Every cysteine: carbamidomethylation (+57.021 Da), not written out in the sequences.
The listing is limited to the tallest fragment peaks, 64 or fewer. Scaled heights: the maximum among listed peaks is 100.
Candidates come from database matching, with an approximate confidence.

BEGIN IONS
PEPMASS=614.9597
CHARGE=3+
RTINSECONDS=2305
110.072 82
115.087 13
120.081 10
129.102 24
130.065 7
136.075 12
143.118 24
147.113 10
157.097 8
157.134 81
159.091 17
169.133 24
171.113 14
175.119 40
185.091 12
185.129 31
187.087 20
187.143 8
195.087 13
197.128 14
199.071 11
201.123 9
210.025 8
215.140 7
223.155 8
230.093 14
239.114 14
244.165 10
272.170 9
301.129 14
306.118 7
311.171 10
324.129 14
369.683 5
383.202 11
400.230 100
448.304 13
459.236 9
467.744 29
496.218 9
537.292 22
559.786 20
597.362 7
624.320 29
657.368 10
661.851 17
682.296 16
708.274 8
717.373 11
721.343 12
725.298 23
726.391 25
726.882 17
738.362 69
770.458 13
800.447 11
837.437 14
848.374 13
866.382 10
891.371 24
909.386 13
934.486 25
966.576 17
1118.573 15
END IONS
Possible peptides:
  [Carbamyl]-WATHGEPSPVNSHPQR | 99%
Molecular formula: C79H115N27O25 | Theoretical neutral mass: 1841.8557 Da | Precursor error: +0.8 ppm | Matched intensity: 58% | Cleavages seen: 11 of 15 | Protein match: Glutamine--fructose-6-phosphate aminotransferase [isomerizing] 1 (GFPT1, Q06210) | Residues: 96-111 | Organism: Homo sapiens | Residues the ladder does not order: H4-E6, P7-S8, P14-Q15
Interpreted peaks: 400.23 y3, 110.07 imm(H), 738.36 y6, 175.12 y1, 467.74 y8 2+, 624.32 y5, 934.49 y8, 891.37 b8-H2O, 169.13 internal PV-CO, 725.30 b6, 537.29 y4, 559.79 y10 2+, 159.09 imm(W), 1118.57 y10, 230.09 b1, 324.13 internal HGE, 301.13 b2, 837.44 y7, 197.13 internal PV, 239.11 internal TH, 195.09 internal HG, 909.39 b8, 185.09 internal PS, 721.34 y13 2+, 383.20 y3-NH3, 311.17 internal PVN, 459.24 y8-NH3 2+, 157.10 internal PS-CO, 306.12 internal HGE-H2O, 369.68 y6 2+

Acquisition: Material from Homo sapiens was analysed. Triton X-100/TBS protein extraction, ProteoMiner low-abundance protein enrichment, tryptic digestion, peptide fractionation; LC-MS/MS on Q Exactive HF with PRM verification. Sample details: material: colon tissue; method: LC-MS/MS, Q Exactive HF. Enzyme used for proteolysis: trypsin. Tandem mass spectra were obtained by HCD.